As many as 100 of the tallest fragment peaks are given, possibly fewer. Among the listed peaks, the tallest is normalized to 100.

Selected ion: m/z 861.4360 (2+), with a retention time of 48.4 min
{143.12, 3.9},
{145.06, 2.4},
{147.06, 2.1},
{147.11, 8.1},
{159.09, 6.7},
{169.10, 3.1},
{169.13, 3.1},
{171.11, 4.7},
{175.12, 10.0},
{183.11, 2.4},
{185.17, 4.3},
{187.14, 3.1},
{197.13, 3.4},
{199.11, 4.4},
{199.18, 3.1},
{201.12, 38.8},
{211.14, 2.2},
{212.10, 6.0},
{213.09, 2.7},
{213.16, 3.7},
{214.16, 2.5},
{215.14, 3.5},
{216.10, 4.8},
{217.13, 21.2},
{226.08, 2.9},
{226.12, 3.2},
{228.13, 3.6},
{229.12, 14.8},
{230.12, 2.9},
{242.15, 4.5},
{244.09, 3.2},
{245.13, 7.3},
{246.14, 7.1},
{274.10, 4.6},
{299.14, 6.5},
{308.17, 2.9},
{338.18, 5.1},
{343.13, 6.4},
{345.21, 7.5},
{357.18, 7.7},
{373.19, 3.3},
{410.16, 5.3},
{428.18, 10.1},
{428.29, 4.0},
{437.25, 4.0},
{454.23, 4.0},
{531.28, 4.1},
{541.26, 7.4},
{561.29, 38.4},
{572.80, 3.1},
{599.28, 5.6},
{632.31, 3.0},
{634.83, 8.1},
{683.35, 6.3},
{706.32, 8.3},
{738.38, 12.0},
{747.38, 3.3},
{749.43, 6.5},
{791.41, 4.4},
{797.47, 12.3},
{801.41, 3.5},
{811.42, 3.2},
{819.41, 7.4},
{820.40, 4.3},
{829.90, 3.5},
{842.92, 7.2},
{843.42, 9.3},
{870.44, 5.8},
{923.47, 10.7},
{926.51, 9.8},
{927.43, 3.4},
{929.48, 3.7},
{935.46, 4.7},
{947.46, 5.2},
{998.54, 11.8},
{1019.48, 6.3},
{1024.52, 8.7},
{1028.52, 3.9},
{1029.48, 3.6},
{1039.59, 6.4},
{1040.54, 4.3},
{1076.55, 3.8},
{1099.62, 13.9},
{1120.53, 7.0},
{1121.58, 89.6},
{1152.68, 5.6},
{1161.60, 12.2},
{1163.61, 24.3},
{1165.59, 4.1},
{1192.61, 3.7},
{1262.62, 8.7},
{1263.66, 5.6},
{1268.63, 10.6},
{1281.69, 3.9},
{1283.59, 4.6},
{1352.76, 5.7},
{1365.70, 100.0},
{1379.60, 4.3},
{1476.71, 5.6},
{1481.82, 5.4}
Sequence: DLQPFPTC[+71.0371]QALVYR (confidence 0.75); else another sequence or form (confidence 0.25)
Annotated peaks:
175.12  y1
338.18  y2
437.25  y3
749.43  y6
923.47  y7
1024.52  y8
1121.58  y9
561.29  y9^2
1268.63  y10
634.83  y10^2
1365.70  y11
683.35  y11^2
747.38  y12^2
229.12  b2
357.18  b3
454.23  b4
1476.71  y12-NH3
738.38  y12-H2O^2
201.12  a2
171.11  internal PT-CO
185.17  internal LV-CO
199.11  internal PT
213.16  internal LV
217.13  internal PF-CO
226.12  internal QP
242.15  internal LQ
245.13  internal PF
373.19  internal QPF

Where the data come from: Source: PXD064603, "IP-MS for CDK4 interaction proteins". The sample analysed here came from Homo sapiens. Experimental condition: strain: HEK-293T; material: cells; genotype: Flag empty vector; treatment: anti-Flag immunoprecipitation; time: 48 h after transfection; extract: Flag M2-agarose pull-down, SDS-PAGE. Protease for the digest: trypsin. Acquisition details: instrument Orbitrap Fusion Lumos, fragmentation HCD.